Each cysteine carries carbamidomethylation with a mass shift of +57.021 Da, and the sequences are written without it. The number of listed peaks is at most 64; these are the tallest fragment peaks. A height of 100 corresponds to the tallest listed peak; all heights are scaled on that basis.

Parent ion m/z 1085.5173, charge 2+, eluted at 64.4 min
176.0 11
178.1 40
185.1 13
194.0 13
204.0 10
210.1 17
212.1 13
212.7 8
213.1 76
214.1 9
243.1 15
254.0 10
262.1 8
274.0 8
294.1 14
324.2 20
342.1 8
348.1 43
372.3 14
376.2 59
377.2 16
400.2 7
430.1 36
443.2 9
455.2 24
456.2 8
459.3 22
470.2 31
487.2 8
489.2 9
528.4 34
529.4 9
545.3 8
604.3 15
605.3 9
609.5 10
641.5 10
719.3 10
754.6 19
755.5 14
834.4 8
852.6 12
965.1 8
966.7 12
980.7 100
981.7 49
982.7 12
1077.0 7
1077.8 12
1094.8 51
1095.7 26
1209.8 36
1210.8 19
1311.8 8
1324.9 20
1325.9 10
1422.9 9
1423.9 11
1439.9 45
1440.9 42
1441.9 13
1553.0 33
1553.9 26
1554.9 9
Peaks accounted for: 372.3 -> y3 | 528.4 -> y4 | 641.5 -> y5 | 754.6 -> y6 | 980.7 -> y8 | 1094.8 -> y9 | 1209.8 -> y10 | 1324.9 -> y11 | 1439.9 -> y12 | 1553.0 -> y13 | 243.1 -> b2 | 455.2 -> b4 | 1077.8 -> y9-NH3 | 1422.9 -> y12-NH3 | 456.2 -> b4 13C | 529.4 -> y4 13C | 981.7 -> y8 13C | 1095.7 -> y9 13C | 1210.8 -> y10 13C | 1325.9 -> y11 13C | 1440.9 -> y12 13C | 1553.9 -> y13 13C
Rank 1: (+42.01)-AEPDYIDDDNPELIRPQK, probability 0.99
Mods: acetylation on the N-terminus | Formula: C94H144N24O35 | Mass error: -1.2 ppm | Intensity explained: 47% | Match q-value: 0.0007

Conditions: Peptides were generated by digestion with trypsin. Fragmentation was carried out by HCD. Fragment m/z values are accurate only to about 0.5.